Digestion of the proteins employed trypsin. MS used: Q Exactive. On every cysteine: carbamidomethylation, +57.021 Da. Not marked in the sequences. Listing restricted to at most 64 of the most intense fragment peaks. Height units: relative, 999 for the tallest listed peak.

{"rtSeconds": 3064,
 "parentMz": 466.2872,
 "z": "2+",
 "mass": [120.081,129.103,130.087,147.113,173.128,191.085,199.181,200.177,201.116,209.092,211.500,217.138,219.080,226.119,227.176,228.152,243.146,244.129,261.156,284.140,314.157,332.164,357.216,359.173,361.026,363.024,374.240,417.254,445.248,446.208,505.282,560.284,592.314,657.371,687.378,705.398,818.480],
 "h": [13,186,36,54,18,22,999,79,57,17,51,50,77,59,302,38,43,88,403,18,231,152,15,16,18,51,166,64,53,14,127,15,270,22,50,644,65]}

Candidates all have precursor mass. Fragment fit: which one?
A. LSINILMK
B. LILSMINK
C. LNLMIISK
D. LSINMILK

LILSMINK, listed as B.

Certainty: high
Interpreted peaks: y1-H2O (129.10), y1-NH3 (130.09), y1 (147.11), int. SM-CO (191.09), a2 (199.18), int. SM (219.08), b2 (227.18), y2-H2O (243.15), y2-NH3 (244.13), y2 (261.16), int. LSM (332.16), y3-NH3 (357.22), int. MIN (359.17), y3 (374.24), int. ILSM (445.25), int. SMIN (446.21), y4 (505.28), y5 (592.31), y6 (705.40), y7 (818.48)